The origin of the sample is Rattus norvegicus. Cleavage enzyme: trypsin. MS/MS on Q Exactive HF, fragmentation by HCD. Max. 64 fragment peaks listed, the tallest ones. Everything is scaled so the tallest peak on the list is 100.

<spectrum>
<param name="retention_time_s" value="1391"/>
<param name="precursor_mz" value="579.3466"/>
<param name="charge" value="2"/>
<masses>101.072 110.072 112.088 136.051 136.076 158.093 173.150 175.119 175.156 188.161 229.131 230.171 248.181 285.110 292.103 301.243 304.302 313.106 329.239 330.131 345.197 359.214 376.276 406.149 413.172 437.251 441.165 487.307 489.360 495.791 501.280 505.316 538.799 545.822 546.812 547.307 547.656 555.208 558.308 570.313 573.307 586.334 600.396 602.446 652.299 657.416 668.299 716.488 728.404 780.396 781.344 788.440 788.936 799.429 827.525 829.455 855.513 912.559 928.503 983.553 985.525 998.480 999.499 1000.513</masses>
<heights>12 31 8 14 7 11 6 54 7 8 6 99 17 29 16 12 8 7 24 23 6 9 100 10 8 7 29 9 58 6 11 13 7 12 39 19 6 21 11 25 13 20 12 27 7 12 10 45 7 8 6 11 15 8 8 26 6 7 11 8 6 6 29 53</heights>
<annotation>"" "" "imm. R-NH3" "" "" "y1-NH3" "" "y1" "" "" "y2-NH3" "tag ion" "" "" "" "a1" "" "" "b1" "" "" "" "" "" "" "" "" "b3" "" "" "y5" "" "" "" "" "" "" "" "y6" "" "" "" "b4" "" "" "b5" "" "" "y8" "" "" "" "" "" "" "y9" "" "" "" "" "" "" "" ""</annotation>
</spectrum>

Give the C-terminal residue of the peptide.
The residue is arginine (R).

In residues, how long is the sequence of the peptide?
Residues: 10.

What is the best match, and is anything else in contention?
[TMT6plex]-VTGIGPSAAR (0.99)

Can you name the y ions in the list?
y1, y5, y6, y8 and y9.